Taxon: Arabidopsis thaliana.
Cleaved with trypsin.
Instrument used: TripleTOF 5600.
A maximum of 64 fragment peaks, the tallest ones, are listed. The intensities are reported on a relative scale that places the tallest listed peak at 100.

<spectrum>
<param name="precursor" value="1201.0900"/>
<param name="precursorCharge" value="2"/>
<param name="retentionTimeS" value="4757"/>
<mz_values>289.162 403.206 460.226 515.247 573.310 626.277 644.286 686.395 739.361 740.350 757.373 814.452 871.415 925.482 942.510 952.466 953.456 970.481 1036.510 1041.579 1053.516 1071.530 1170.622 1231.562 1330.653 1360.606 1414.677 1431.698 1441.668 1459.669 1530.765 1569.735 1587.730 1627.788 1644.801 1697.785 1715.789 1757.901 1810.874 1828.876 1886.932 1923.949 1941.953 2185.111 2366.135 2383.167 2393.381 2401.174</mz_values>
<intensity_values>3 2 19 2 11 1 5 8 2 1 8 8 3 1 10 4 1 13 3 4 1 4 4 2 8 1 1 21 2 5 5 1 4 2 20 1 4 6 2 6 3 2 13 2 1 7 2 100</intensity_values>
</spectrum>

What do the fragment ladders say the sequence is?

Converting the precursor at m/z 1201.0900 (2+) to neutral mass gives 2400.165 Da.

Starting from water plus a proton (19.018), the y series reads from the C-terminus:
y2 289.162: +270.144 = a gap that could be N + R
y3 403.206: +114.044 = N
y4 460.226: +57.020 = G
y5 573.310: +113.084 = L/I
y6 686.395: +113.085 = L/I
y7 814.452: +128.057 = Q
y8 942.510: +128.058 = Q
y9 1041.579: +99.069 = V
y10 1170.622: +129.043 = E
y11 1330.653: +160.031 = C(+57.02)
y12 1431.698: +101.045 = T
y13 1530.765: +99.067 = V
y14 1644.801: +114.036 = N
y15 1757.901: +113.100 = L/I
y16 1886.932: +129.031 = E
y 2185.111: +298.179 = an open gap
Last y ion to MH+: 216.06 = a gap that could be D + T, or E + S

b ions: N-terminus first, starting mass one proton (1.007):
b 515.247: +514.240 = an open gap
b 644.286: +129.039 = E
b 757.373: +113.087 = L/I
b 871.415: +114.042 = N
b 970.481: +99.066 = V
b 1071.530: +101.049 = T
b 1231.562: +160.032 = C(+57.02)
b 1360.606: +129.044 = E
b 1459.669: +99.063 = V
b 1587.730: +128.061 = Q
b 1715.789: +128.059 = Q
b 1828.876: +113.087 = L/I
b 1941.953: +113.077 = L/I

Result: <216.06><298.179>ELNVTC[Carbamidomethyl]EVQQLLGN<270.144>, incomplete where a mass is shown. L is written for L/I.

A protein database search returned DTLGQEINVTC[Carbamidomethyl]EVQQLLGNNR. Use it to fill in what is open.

216.06 = DT (calculated 216.075)
298.179 = LGQ (calculated 298.164)
270.144 = NR (calculated 270.144)
The peptide's calculated mass is 2400.170 Da.

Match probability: 0.99
Peak annotations: y2 (289.162); y3 (403.206); y4 (460.226); b5 (515.247); y5 (573.310); b6-H2O (626.277); b6 (644.286); y6 (686.395); b7-H2O (739.361); b7-NH3 (740.350); b7 (757.373); y7 (814.452); b8 (871.415); y8-NH3 (925.482); y8 (942.510); b9-H2O (952.466); b9-NH3 (953.456); b9 (970.481); y18^2 (1036.510); y9 (1041.579); b10-H2O (1053.516); b10 (1071.530); y10 (1170.622); b11 (1231.562); y11 (1330.653); b12 (1360.606); y12-NH3 (1414.677); y12 (1431.698); b13-H2O (1441.668); b13 (1459.669); y13 (1530.765); b14 (1587.730); y14-NH3 (1627.788); y14 (1644.801); b15-H2O (1697.785); b15 (1715.789); y15 (1757.901); b16-H2O (1810.874); b16 (1828.876); y16 (1886.932); b17-H2O (1923.949); b17 (1941.953); y19 (2185.111); parent (2401.174)